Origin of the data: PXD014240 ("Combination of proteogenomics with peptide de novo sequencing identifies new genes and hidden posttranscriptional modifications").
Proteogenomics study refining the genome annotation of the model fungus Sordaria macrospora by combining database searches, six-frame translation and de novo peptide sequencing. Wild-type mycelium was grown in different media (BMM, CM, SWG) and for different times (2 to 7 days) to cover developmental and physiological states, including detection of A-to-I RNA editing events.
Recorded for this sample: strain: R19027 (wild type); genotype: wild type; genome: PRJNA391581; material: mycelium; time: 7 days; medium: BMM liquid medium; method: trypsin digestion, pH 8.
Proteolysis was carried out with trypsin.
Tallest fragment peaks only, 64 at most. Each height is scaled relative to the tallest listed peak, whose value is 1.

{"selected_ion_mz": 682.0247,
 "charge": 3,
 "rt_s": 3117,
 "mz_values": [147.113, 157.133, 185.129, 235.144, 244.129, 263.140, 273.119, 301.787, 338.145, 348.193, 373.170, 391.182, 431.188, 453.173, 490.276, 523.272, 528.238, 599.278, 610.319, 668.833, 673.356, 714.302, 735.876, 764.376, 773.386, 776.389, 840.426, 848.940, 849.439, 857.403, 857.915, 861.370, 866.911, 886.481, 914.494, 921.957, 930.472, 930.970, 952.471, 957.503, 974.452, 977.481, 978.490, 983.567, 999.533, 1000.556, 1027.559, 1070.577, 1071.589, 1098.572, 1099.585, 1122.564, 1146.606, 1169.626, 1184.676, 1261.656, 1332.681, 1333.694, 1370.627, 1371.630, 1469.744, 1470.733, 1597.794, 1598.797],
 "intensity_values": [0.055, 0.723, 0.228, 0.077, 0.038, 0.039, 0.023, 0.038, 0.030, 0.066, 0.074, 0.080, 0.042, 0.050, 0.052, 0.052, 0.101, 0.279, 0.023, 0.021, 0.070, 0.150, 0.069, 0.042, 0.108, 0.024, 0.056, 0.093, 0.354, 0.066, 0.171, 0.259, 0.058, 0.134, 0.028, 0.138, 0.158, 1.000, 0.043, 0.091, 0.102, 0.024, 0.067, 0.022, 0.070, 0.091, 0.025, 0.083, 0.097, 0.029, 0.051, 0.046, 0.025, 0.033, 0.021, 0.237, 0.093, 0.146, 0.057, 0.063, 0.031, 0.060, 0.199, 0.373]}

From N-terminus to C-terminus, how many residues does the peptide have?
A total of 18 residues.

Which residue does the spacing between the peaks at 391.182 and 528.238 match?
Observed difference: 137.056. Matching residue: histidine (H). Residue mass: 137.059.

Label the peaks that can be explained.
y1 (147.11); y3 (391.18); y4 (528.24); y5 (599.28); y6 (714.30); y7 (861.37); y7++ (431.19); y8 (974.45); y14 (1597.79); y15++ (848.94); y16++ (930.47); b2 (185.13); b3 (348.19); b9 (957.50); y2-H2O (244.13); y3-H2O (373.17); y15-NH3++ (840.43); y16-NH3++ (921.96); y17-NH3++ (978.49); a2 (157.13); internal-YV-CO (235.14); internal-YV (263.14); internal-AHE (338.15); internal-DAHE (453.17); internal-YVAR (490.28); y14 iso1 (1598.80)

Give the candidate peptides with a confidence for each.
AIYVARPGELLFDAHEDK
Confidence in the match: firm, 99%

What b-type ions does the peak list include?
b2, b3 and b9.